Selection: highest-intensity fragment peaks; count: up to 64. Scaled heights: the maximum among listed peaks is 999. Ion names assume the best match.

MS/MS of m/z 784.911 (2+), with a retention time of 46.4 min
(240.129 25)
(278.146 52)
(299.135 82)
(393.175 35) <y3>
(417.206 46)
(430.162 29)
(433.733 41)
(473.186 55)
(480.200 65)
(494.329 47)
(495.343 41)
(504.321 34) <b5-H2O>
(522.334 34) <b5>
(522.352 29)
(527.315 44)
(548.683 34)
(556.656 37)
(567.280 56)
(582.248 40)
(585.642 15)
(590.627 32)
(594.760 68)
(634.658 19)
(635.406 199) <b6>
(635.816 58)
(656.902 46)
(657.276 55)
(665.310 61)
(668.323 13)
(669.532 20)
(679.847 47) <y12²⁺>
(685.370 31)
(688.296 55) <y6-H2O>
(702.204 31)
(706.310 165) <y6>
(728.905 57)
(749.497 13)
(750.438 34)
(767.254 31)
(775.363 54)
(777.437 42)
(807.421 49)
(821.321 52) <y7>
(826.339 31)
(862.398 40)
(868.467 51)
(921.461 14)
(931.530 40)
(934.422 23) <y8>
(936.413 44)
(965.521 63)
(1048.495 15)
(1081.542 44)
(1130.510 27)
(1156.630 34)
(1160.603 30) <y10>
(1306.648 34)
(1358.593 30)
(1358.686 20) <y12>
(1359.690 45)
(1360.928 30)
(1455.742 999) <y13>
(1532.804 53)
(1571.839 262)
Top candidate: IPPTLILDPTDDMK
Estimated confidence: very high
Runners-up: none in contention
PTMs: none
Molecular formula: C70H117N15O23S
Intensity explained: 42%
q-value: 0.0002
Source protein: Probable coniferyl aldehyde dehydrogenase (calB, Q9A777)
Taxon: Caulobacter vibrioides
Neutral mass: 1567.807 Da
Order not shown by the fragments: P3-T4, P9-D11, D12-K14

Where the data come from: The biological material was derived from Caulobacter vibrioides NA1000. Sample details: strain: NA1000; medium: PYE. The proteins had been digested by trypsin. Mass spectrometer: timsTOF Pro.